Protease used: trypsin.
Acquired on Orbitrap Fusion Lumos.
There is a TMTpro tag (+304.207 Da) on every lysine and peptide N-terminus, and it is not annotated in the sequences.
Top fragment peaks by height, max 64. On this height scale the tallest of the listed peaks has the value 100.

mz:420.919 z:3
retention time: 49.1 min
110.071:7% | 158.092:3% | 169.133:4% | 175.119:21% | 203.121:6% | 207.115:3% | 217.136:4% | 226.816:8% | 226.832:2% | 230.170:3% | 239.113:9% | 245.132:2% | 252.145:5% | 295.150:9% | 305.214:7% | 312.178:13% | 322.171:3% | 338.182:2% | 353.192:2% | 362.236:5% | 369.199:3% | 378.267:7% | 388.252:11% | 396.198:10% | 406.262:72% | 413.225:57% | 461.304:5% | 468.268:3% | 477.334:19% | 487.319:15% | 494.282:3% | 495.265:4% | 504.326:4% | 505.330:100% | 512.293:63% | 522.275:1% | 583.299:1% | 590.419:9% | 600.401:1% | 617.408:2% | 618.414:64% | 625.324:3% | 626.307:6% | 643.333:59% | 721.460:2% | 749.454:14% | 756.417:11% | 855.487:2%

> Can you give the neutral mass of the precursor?
Mass (neutral) 1259.735 Da, computed as (m/z − 1.00728) × 3.

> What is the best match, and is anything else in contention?
TVLMVTHR
Conf.: 99%

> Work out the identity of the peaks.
{"b2": 505.33, "b1": 406.26, "b3": 618.41, "y4": 512.29, "y5": 643.33, "y3": 413.23, "y1": 175.12, "a2": 477.33, "b2-H2O": 487.32, "b4": 749.45, "y2": 312.18, "y6": 756.42, "y3-NH3": 396.20, "a3": 590.42, "y2-NH3": 295.15, "internal TH": 239.11, "imm(H)": 110.07, "intact tag": 305.21, "a1": 378.27, "y5-NH3": 626.31, "y4-NH3": 495.27, "internal LM-CO": 217.14, "y1-NH3": 158.09, "y5-H2O": 625.32, "y3++": 207.12, "y5++": 322.17, "y4-H2O": 494.28, "internal LM": 245.13, "a4": 721.46, "internal VTH": 338.18, "y7": 855.49, "b3-H2O": 600.40}